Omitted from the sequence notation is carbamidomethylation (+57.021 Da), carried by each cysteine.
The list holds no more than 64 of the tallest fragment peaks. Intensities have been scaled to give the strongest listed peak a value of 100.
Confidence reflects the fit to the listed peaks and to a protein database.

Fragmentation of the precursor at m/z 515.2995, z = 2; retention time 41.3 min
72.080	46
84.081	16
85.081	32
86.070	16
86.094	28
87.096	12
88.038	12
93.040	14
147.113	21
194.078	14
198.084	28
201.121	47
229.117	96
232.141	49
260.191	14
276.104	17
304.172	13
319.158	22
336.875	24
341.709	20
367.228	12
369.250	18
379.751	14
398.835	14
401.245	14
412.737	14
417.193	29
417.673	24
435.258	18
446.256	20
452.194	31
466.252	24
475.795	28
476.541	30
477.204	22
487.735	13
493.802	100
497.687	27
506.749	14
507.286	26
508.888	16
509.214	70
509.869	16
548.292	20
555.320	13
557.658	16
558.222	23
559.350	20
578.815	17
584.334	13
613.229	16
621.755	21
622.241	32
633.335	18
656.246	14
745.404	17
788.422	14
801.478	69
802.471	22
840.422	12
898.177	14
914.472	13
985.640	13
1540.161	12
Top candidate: VEAK(+43.01)LGELK
Confidence: probable
Molecular formula: C45H80N12O15; Matched intensity: 26%; Backbone bonds with an ion: 5 of 8; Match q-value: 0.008; Observed mass: 1028.584 Da; Residues whose order the peaks leave open: V1-E2, A3-K4, G6-E7
Fragment assignments: V immonium (72.080); K-NH3 immonium (84.081); L/I immonium (86.094); y1 (147.113); a2 (201.121); b2 (229.117); y2 (260.191); y7++ (401.245); y4 (446.256); y5 (559.350); b5 (584.334); y7 (801.478)

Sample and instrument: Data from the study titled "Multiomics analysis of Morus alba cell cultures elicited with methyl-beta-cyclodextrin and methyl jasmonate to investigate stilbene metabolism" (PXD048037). The sample analysed here came from Morus alba. Experimental condition: material: suspension culture cells; extract: total protein, phenol extraction, tryptic digest. The proteins were cleaved with trypsin. The measurements used 6550 iFunnel Q-TOF LC/MS as the mass spectrometer and CID for fragmentation.